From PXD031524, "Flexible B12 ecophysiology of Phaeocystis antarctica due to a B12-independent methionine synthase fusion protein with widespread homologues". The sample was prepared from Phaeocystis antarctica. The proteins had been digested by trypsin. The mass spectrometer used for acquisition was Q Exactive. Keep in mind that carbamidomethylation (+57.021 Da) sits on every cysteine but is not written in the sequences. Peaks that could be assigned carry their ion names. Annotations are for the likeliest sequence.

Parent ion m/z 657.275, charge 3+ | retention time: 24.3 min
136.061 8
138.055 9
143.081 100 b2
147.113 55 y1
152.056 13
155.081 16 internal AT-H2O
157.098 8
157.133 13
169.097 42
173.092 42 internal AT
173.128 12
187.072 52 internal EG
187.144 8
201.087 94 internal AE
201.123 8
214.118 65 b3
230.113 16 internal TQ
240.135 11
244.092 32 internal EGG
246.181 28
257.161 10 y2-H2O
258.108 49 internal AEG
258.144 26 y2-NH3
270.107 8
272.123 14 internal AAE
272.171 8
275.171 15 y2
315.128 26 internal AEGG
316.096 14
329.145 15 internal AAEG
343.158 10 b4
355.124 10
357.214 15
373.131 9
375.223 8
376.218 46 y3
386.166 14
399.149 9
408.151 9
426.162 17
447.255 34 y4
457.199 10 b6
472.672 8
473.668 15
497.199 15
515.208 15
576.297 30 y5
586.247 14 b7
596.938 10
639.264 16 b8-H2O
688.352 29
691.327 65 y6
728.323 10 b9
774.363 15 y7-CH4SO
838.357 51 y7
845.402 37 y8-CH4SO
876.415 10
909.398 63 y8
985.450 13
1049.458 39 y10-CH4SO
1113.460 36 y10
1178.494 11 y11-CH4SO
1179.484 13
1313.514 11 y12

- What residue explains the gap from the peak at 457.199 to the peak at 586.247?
  A difference of 129.048 is observed; it matches glutamate (E), residue mass 129.043.

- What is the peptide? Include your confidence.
  AAAEGGEAAEGM[+15.9949]AM[+15.9949]DEATQK
Confidence: 99%
Other contenders: none found

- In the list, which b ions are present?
  b2, b3, b4, b6, b7 and b9.